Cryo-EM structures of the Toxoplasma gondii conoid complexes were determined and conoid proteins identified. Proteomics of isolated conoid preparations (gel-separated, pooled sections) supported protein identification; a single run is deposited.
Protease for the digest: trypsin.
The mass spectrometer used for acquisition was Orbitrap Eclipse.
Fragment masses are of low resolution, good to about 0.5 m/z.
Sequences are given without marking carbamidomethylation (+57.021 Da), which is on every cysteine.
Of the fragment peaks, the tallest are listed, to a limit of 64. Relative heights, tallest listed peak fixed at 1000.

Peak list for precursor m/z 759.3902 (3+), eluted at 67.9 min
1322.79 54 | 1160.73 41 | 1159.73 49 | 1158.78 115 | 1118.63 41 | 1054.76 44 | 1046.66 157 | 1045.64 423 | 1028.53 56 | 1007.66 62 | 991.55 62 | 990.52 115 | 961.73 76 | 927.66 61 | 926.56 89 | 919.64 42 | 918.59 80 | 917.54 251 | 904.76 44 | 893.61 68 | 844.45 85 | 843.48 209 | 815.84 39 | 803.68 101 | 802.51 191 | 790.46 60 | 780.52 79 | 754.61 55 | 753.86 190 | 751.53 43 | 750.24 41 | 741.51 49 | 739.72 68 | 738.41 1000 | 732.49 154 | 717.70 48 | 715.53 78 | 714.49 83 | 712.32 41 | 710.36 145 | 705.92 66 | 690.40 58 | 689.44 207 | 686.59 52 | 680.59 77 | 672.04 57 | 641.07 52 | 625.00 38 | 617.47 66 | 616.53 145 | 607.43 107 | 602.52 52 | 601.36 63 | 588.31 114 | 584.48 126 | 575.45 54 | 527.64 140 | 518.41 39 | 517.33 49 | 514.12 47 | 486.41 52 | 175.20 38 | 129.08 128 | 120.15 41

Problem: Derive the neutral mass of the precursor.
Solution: The value is 2275.149 Da, the product of (m/z − 1.00728) and 3.

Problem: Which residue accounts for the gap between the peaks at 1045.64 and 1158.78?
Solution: The gap comes to 113.14. The residue that fits is leucine or isoleucine (L/I), residue mass 113.08.

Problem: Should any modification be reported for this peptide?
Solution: Yes, modified as follows: oxidation on M8.

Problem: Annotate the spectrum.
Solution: 175.20 y1 +R | 517.33 y4 +ENV | 588.31 y5 +A | 689.44 y6 +T | 802.51 y7 +L | 917.54 y8 +D | 1045.64 y9 +Q | 1158.78 y10 +L | 717.70 y12²⁺ +M(ox)K | 601.36 b5 | 714.49 b6 +L | 843.48 b7 +E | 990.52 b8 +M(ox) | 1118.63 b9 +K | 616.53 b10²⁺ +L | 680.59 b11²⁺ +Q | 1028.53 y9-NH3 | 607.43 b10-H2O²⁺ | 690.40 y6 iso1 | 803.68 y7 iso1 | 844.45 b7 iso1 | 918.59 y8 iso1 | 991.55 b8 iso1 | 1046.66 y9 iso1 | 1159.73 y10 iso1

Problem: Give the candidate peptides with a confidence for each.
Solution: VTRDELEM(ox)KLQDLTAENVR (very strong, 99%)

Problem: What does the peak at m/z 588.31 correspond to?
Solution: The ion y5 accounts for m/z 588.31: the last 5 residues (AENVR), charge 1+.

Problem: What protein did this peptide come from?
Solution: Uncharacterized protein (TGME49_239300, S8GG84), residues 188 to 206.